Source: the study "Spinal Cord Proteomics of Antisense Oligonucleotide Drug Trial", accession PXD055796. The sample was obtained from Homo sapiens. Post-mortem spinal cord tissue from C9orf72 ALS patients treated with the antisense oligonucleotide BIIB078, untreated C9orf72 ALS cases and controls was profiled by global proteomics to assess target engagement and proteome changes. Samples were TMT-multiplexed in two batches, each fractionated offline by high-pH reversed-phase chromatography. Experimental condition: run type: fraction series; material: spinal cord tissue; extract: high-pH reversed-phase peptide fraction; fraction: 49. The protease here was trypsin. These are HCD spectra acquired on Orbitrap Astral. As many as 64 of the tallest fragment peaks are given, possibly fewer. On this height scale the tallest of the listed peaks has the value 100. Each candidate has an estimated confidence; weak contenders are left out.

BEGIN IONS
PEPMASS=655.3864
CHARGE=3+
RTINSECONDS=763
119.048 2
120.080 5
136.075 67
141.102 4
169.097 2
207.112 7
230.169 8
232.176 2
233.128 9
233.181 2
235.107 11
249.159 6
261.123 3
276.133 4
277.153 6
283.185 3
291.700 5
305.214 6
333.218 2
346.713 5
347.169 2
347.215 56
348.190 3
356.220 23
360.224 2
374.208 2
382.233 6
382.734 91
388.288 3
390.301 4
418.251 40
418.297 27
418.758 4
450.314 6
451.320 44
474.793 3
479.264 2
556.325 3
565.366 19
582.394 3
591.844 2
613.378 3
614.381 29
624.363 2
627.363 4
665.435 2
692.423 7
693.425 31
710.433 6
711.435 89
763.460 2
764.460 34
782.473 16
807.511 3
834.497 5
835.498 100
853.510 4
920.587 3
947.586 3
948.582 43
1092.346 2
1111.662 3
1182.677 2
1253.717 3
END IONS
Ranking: {"(+304.21)-IFQAALYAAPYK(+304.21)": "99%"}
Modifications: a TMTpro tag on the N-terminus and a TMTpro tag on K12
Formula: C83[13C]14H148N16[15N]4O22
Theoretical neutral mass: 1963.1428 Da
Error: -2.8 ppm
Explained intensity: 68%
Bonds covered: 11 of 11
Protein match: Glycolipid transfer protein (GLTP, Q9NZD2)
Neutral mass: 1963.137 Da
Ions assigned: 835.498 is b5 | 711.435 is y3 | 136.075 is imm Y | 451.320 is y1 | 948.582 is b6 | 764.460 is b4 | 693.425 is b3 | 614.381 is y2 | 418.297 is b1 | 356.220 is y3++ | 565.366 is b2 | 782.473 is y4 | 235.107 is int. YA | 233.128 is int. PY-CO | 207.112 is int. YA-CO | 305.214 is intact tag | 249.159 is int. LY-CO | 277.153 is int. LY | 120.080 is imm F | 853.510 is y5 | 276.133 is int. FQ | 390.301 is a1 | 141.102 is int. AP-CO | 920.587 is a6 | 261.123 is int. PY | 348.190 is int. ALY | 1253.717 is b9 | 169.097 is int. AP | 665.435 is a3 | 347.169 is int. FQA | 1182.677 is b8